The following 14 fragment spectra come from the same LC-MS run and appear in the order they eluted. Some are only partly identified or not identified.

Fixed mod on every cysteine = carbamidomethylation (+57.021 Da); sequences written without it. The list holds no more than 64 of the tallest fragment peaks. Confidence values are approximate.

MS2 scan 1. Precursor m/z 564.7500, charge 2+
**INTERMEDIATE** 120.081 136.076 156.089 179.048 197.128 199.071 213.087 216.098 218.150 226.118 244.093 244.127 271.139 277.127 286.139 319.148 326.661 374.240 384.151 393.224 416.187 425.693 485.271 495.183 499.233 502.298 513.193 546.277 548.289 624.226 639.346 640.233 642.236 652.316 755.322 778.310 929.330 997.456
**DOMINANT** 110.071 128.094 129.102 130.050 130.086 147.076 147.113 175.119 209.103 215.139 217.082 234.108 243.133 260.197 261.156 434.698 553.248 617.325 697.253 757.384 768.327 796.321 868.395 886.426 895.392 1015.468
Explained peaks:
147.076  y1 +Q
234.108  y2 +S
209.103  b2 +AH
640.233  b7
697.253  b8 +G
796.321  b9 +V
895.392  b10 +V
130.050  y1-NH3
216.098  y2-H2O
217.082  y2-NH3
778.310  b9-H2O
768.327  a9
110.071  Imm-H
First choice: AHSDGGDGVVSQ - 99%
PTMs: none | Bond coverage: 6 of 11 | Protein match: Contactin-1 (CNTN1, Q28106)

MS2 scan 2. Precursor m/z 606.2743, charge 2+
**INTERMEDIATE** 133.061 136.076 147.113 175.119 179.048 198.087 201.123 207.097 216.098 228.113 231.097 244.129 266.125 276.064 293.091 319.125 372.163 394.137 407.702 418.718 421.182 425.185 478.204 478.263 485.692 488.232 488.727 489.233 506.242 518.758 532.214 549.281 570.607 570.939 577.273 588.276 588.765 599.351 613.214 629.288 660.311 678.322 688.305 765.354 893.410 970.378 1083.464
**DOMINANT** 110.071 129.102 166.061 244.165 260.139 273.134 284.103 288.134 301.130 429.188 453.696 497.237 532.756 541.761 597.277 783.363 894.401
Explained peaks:
207.097  y2 +TS
629.288  y6
783.363  y8 +PG
301.130  b2 +YH
429.188  b3 +Q
425.185  b7++
453.696  b8++ +G
765.354  y8-H2O
893.410  y9-H2O
894.401  y9-NH3
273.134  a2
421.182  internal PGHE
478.204  internal PGHEG
577.273  internal PGHEGV
110.071  Imm-H
136.076  Imm-Y
First choice: YHQPGHEGVTS - 99%
PTMs: none | Bond coverage: 6 of 10 | Protein match: CD151 antigen (CD151, Q3ZBH3)

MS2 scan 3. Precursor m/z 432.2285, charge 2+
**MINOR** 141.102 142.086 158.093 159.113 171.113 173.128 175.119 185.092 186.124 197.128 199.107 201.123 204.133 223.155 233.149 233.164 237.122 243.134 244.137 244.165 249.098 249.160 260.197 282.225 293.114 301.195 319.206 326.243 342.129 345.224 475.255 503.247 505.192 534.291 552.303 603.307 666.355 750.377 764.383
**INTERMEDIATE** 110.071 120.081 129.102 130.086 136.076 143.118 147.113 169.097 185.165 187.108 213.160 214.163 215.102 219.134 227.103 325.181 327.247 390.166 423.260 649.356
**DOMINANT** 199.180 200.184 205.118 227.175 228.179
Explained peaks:
147.113  y1 +K
260.197  y2 +L
423.260  y3 +Y
552.303  y4 +E
649.356  y5 +P
325.181  y5++
764.383  y6 +D
215.102  b2 +VD
129.102  y1-H2O
130.086  y1-NH3
534.291  y4-H2O
187.108  a2
136.076  Imm-Y
First choice: VDPEYLK - 95%
PTMs: none | Bond coverage: 6 of 6

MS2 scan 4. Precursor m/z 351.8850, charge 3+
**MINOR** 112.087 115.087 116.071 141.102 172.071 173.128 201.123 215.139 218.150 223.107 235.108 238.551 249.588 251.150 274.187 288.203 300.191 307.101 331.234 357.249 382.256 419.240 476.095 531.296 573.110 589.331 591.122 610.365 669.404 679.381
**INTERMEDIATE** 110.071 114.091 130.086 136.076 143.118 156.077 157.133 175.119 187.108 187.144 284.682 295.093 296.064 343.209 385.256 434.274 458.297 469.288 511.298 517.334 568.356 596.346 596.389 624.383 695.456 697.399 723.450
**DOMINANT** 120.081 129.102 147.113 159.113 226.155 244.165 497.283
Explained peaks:
147.113  y1 +K
244.165  y2 +P
357.249  y3 +I
458.297  y4 +T
434.274  y8++
187.108  b2 +SV
343.209  b3 +R
497.283  b5 +PG
596.346  b6 +V
697.399  b7 +T
129.102  y1-H2O
130.086  y1-NH3
226.155  y2-H2O
679.381  b7-H2O
159.113  a2
469.288  a5
568.356  a6
669.404  a7
173.128  internal VT-CO
187.144  internal TI-CO
201.123  internal VT
215.139  internal TI
112.087  Imm-R-NH3
First choice: SVRPGVTIPK - 99%
PTMs: none | Bond coverage: 7 of 9 | Protein match: Ankyrin repeat domain 33B (ANKRD33B, E1BQ20)

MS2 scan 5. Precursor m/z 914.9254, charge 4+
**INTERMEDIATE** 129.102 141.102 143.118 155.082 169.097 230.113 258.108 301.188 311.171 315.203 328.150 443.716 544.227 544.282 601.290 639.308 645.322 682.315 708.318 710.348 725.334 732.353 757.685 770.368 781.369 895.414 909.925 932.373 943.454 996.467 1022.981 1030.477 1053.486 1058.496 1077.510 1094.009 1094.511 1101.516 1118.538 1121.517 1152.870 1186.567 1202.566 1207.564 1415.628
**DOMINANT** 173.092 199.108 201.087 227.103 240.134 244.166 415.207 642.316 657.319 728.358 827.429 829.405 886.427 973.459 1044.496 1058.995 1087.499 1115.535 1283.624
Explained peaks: none
First choice: unassigned

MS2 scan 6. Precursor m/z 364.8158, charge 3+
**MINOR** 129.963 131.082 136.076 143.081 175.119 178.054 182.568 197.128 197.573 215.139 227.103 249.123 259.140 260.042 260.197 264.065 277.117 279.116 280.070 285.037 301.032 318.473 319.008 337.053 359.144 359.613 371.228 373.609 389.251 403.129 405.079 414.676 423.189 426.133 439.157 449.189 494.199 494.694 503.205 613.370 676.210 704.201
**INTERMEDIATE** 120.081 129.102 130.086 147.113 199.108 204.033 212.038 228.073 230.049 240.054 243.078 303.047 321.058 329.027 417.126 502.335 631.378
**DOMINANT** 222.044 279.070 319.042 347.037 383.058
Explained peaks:
147.113  y1 +K
260.197  y2 +I
423.189  y7++
503.205  y8++ +C
704.201  b6
129.102  y1-H2O
130.086  y1-NH3
371.228  y3-H2O
414.676  y7-NH3++
494.199  y8-H2O++
494.694  y8-NH3++
676.210  a6
359.144  p-NH3+++
120.081  Imm-F
First choice: SCGVDFEIK with a calcium ion in place of two protons (+37.947 Da); the site is not settled - 40% / another sequence or form - 60%

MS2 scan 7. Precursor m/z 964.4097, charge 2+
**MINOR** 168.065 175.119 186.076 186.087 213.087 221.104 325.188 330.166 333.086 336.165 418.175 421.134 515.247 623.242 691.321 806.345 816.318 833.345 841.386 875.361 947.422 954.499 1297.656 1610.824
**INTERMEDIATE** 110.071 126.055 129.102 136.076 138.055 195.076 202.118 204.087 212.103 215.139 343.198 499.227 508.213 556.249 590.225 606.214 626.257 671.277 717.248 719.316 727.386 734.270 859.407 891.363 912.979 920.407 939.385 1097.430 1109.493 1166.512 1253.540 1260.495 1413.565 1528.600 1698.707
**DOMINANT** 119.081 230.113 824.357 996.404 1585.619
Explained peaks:
626.257  y5
824.357  y7 +PT
939.385  y8 +D
996.404  y9 +G
1109.493  y10 +I
1166.512  y11 +G
1253.540  y12 +S
1413.565  y13 +C
1528.600  y14 +D
1585.619  y15 +G
1698.707  y16 +L
230.113  b2 +TQ
343.198  b3 +L
515.247  b5 +GD
806.345  y7-H2O
212.103  b2-H2O
213.087  b2-NH3
325.188  b3-H2O
202.118  a2
333.086  internal GDC
336.165  internal PTH
418.175  internal CSGI
499.227  internal PTHY
556.249  internal PTHYG
719.316  internal PTHYGY
110.071  Imm-H
136.076  Imm-Y
First choice: TQLGDCSGIGDPTHYGYS - 99%
PTMs: only the fixed ones | Bond coverage: 11 of 17 | Protein match: Sodium/potassium-transporting ATPase subunit beta-2 (ATP1B2, Q28030)

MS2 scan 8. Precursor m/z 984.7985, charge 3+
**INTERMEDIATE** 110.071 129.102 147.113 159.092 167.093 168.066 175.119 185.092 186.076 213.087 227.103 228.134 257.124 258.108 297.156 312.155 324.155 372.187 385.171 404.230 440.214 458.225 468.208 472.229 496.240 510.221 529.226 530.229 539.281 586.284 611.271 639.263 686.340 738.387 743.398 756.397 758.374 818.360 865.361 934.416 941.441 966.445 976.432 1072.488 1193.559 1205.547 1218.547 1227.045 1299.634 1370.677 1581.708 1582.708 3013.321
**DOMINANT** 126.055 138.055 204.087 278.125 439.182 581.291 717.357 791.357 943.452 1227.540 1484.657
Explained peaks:
147.113  y1 +K
404.230  y3 +AW
717.357  y6 +PSE
943.452  y8 +PE
472.229  y8++
1072.488  y9 +E
1484.657  y13
1581.708  y14 +P
791.357  y14++
458.225  b4
686.340  b6 +VE
1299.634  b11
1370.677  b12 +A
129.102  y1-H2O
818.360  y15-NH3++
213.087  b2-H2O
312.155  b3-H2O
440.214  b4-H2O
539.281  b5-H2O
324.155  internal PPE
385.171  internal PSEA
439.182  internal PPED
510.221  internal PPEDA
611.271  internal PEPSEA
639.263  internal PPEDAE
159.092  Imm-W
1582.708  y14 isotope
First choice: ETVQVEVKQEEAPPEDAEPEPSEAWK picked at isotope +1 - 90%
PTMs: none | Bond coverage: 10 of 25 | Protein match: Protein 4.1 (EPB41, Q9N179)

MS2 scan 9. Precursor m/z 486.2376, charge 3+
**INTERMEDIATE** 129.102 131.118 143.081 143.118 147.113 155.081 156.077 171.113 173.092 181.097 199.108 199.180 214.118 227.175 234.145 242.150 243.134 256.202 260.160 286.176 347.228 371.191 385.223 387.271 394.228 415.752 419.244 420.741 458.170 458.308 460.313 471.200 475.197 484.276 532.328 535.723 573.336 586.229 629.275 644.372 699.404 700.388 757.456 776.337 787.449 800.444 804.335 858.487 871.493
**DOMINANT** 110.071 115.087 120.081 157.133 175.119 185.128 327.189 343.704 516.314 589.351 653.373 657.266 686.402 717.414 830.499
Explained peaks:
175.119  y1 +R
387.271  y3 +LV
516.314  y4 +E
653.373  y5 +H
327.189  y5++
800.444  y6 +F
458.170  b4
586.229  b5 +Q
657.266  b6 +A
804.335  b7 +F
471.200  b8++ +H
535.723  b9++ +E
629.275  a6
776.337  a7
110.071  Imm-H
120.081  Imm-F
First choice: M(+15.99)NVD(-18.01)QAFHELVR - 85% / another sequence or form - 15%
PTMs: oxidation on M1 and dehydration on D4 | Bond coverage: 7 of 11 | Protein match: RAS related 2 (RRAS2, A5PKL2)

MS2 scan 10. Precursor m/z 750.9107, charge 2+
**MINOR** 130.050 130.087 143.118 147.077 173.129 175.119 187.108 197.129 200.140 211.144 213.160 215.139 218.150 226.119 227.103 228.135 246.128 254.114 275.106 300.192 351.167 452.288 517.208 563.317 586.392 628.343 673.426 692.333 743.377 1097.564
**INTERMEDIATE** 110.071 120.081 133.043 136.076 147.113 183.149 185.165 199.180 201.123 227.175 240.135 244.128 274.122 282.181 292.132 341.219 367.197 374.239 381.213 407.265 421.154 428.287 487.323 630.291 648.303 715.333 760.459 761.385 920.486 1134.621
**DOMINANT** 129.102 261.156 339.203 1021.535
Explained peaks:
147.113  y1 +K
261.156  y2 +N
374.239  y3 +I
487.323  y4 +L
586.392  y5 +V
673.426  y6 +S
760.459  y7 +S
920.486  y8 +C
1021.535  y9 +T
1134.621  y10 +L
254.114  b3 +VD(-18.01)G
367.197  b4 +L
129.102  y1-H2O
130.087  y1-NH3
244.128  y2-NH3
563.317  b6-H2O
226.119  a3
339.203  a4
282.181  internal SVL-H2O
300.192  internal SVL
341.219  internal LIN
381.213  internal D(-18.01)GLL
133.043  Imm-C(cam)
First choice: VD(-18.01)GLLTCSSVLINK - 85% / another sequence or form - 15%
PTMs: dehydration on D2 | Bond coverage: 11 of 13 | Protein match: N(G),N(G)-dimethylarginine dimethylaminohydrolase 1 (DDAH1, P56965)

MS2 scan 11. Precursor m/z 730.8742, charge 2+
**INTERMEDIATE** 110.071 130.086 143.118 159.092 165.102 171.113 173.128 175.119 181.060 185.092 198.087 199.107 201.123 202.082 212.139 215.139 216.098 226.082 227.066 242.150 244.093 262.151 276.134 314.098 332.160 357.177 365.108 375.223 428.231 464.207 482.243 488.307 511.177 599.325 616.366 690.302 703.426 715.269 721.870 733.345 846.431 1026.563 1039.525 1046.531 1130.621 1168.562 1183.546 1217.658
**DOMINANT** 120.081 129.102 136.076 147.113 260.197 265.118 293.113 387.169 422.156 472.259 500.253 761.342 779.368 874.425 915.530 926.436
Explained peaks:
147.113  y1 +K
260.197  y2 +L
375.223  y3 +D
488.307  y4 +I
616.366  y5 +Q
915.530  y7 +WL
1130.621  y9 +SQ
1217.658  y10 +S
244.093  b2 +QD
129.102  y1-H2O
130.086  y1-NH3
1026.563  y8-NH3
226.082  b2-H2O
227.066  b2-NH3
314.098  b3-NH3
715.269  b6-NH3
1183.546  b10-H2O
216.098  a2
721.870  p-H2O++
357.177  internal QID
428.231  internal QWL
159.092  Imm-W
First choice: QDSSQWLQIDLK - 99%
PTMs: none | Bond coverage: 8 of 11 | Protein match: Retinoschisin (RS1, F1MPS1)

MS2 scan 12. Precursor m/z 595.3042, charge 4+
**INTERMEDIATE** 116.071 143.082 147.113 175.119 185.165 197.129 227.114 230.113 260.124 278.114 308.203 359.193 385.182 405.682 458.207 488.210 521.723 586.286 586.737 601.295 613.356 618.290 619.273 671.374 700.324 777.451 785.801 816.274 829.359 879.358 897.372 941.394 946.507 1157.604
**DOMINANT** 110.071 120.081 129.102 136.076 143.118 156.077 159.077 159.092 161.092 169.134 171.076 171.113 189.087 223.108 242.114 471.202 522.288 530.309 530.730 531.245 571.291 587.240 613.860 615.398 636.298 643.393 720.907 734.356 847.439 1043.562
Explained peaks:
156.077  y1 +H
227.114  y2 +A
385.182  y4 +GT
587.240  y6 +SD
700.324  y7 +L
829.359  y8 +E
530.309  b4
643.393  b5 +I
615.398  a5
230.113  internal GTA
110.071  Imm-H
136.076  Imm-Y
159.092  Imm-W
First choice: YRPLILDQWQHVELSDGTAH - 90%
PTMs: none | Bond coverage: 8 of 19 | Protein match: Ciliary neurotrophic factor receptor subunit alpha (CNTFR, F1MLR4)

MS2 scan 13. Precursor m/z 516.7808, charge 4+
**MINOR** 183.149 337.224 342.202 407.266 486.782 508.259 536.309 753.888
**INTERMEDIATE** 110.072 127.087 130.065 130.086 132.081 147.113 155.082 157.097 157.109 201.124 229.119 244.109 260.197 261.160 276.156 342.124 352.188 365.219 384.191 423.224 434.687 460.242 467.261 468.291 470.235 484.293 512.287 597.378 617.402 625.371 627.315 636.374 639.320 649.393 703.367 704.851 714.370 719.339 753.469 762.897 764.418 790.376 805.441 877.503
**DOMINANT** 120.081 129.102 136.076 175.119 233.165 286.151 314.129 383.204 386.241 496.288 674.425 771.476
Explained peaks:
147.113  y1 +K
276.156  y2 +E
460.242  y4 +PS
286.151  b2 +RE
383.204  b3 +P
496.288  b4 +L
508.259  b9++
129.102  y1-H2O
130.086  y1-NH3
468.291  a4
136.076  Imm-Y
First choice: REPLPSLEAVYLITPSEK plus a sodium ion in place of a proton (+21.982 Da), site not determined - 40% / another sequence or form - 60%

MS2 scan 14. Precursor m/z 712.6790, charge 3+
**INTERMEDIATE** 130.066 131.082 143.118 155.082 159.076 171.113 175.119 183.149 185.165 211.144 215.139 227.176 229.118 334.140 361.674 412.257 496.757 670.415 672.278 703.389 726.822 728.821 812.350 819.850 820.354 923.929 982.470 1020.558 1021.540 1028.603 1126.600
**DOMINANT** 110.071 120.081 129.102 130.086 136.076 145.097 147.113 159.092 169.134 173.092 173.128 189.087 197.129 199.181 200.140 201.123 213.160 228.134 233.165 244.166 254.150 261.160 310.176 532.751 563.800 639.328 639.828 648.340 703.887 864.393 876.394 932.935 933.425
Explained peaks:
147.113  y1 +K
310.176  y2 +Y
726.822  y12++
819.850  y14++ +AD
876.394  y15++ +L
932.935  y16++ +L
982.470  y17++ +V
173.092  b2 +AT
129.102  y1-H2O
130.086  y1-NH3
923.929  y16-H2O++
155.082  b2-H2O
254.150  b3-H2O
145.097  a2
244.166  a3
120.081  Imm-F
136.076  Imm-Y
820.354  y14++ isotope
First choice: ATVLLADINDFSTVNDVYK plus a potassium ion in place of a proton (+37.956 Da), site not determined - 40% / another sequence or form - 60%

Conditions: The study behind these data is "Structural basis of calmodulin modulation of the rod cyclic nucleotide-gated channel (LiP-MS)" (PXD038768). Biological source: Bos taurus. Conditions of this sample: material: rod outer segment membranes. Digestion was done with trypsin. Which instrument and fragmentation? Orbitrap Exploris 480 and HCD.